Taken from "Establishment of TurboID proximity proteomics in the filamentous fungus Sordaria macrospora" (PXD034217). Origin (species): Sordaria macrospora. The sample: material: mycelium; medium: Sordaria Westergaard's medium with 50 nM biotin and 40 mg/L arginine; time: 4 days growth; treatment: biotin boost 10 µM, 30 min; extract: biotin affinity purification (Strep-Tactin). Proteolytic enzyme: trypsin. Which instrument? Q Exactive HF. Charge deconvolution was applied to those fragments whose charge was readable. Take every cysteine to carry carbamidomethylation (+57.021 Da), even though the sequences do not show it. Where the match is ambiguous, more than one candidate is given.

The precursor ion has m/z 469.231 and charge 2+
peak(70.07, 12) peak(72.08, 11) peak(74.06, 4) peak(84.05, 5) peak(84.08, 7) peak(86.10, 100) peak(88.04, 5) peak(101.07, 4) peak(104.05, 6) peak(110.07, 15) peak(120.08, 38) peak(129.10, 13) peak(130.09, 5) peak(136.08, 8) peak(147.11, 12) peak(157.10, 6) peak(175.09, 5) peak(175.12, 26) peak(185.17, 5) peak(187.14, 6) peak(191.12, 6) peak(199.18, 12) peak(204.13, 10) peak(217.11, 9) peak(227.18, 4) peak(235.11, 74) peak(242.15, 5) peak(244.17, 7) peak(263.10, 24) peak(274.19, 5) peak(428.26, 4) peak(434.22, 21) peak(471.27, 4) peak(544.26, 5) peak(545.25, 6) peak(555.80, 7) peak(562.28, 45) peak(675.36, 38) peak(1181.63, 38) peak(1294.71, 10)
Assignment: DFLQCVR [secure, 99%]
Mods: only the fixed ones
Theoretical neutral mass: 936.4487 Da
Intensity explained: 66%
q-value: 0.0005
Precursor neutral mass: 936.447 Da
Peak assignments:
  86.10 imm(L/I)
  235.11 a2
  562.28 y4
  120.08 imm(F)
  675.36 y5
  175.12 y1
  263.10 b2
  434.22 y3
  72.08 imm(V)
  545.25 y4-NH3
  84.05 imm(Q-NH3)
  88.04 a1
  544.26 y4-H2O
  274.19 y2
  242.15 internal-LQ
  101.07 imm(Q)